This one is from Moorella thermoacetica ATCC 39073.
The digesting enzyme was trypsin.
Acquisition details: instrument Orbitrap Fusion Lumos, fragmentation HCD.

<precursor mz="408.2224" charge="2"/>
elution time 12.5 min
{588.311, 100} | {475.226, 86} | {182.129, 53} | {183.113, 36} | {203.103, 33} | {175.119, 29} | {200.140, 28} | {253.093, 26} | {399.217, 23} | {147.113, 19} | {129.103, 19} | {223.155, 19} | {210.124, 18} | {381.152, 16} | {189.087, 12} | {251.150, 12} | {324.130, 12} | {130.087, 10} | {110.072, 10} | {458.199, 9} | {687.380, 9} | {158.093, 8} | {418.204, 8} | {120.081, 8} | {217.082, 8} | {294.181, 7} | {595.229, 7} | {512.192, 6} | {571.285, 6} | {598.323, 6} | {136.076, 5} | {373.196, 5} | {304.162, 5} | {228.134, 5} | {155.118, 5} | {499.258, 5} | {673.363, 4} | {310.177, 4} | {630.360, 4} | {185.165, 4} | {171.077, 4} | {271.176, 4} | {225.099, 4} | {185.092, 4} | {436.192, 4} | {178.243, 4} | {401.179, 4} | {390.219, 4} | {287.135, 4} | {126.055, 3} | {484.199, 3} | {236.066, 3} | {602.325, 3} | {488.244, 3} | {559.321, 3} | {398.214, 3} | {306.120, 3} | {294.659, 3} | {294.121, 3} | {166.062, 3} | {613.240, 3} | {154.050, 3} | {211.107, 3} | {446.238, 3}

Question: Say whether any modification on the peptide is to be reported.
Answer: No, there is none to report.

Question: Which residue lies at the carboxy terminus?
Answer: The residue is arginine (R).

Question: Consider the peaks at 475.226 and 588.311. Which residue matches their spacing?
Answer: The spacing of 113.085 matches leucine or isoleucine (L/I), whose residue mass is 113.084.

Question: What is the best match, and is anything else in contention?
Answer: {"QVLGNER": "almost certain"}

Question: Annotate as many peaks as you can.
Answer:
mz,ion
588.311,y5
475.226,y4
175.119,y1
200.140,a2
399.217,p-H2O++
210.124,b2-H2O
458.199,y4-NH3
687.380,y6
158.093,y1-NH3
418.204,y3
571.285,y5-NH3
304.162,y2
228.134,b2
401.179,y3-NH3
287.135,y2-NH3
294.659,y5++
211.107,b2-NH3

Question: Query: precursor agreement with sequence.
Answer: Referenced to the computed m/z of 408.2221, the error is +0.7 ppm.

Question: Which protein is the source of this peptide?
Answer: Bile acid:sodium symporter (Moth_0574, Q2RKY5), residues 184 to 190; the same sequence is also encoded elsewhere (other genes: 3).